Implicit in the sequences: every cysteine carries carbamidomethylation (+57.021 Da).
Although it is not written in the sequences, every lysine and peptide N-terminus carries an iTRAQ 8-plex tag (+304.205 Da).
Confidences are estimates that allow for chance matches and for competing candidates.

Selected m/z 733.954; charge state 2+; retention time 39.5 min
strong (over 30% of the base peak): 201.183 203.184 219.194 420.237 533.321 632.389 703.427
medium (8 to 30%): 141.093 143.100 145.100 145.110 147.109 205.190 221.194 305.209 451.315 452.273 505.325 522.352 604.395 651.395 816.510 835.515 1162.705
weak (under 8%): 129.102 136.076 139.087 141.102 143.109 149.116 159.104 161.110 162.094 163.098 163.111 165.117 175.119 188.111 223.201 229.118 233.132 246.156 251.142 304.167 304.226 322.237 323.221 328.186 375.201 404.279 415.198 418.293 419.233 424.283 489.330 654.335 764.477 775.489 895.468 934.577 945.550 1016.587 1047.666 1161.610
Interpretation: DLVAIEAK, probability 99%
Calculated mass: 1465.8966 Da | Matched intensity: 45% | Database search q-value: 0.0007 | Protein: Spectrin beta chain, non-erythrocytic 1 (SPTBN1, Q01082) | Residues: 1004-1011 | Precursor neutral mass: 1465.893 Da | Residues the ladder does not order: none
Fragment ions:
- y1, 451.315
- y2, 522.352
- y3, 651.395
- y4, 764.477
- y5, 835.515
- y6, 934.577
- y7, 1047.666
- b1, 420.237
- b2, 533.321
- b3, 632.389
- b4, 703.427
- b5, 816.510
- b6, 945.550
- b7, 1016.587
- a2, 505.325
- a3, 604.395
- intact tag, 305.209

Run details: The sample was obtained from Homo sapiens. The sample: material: uterosacral ligament connective tissue. enzyme=trypsin. Spectrometer: Q Exactive.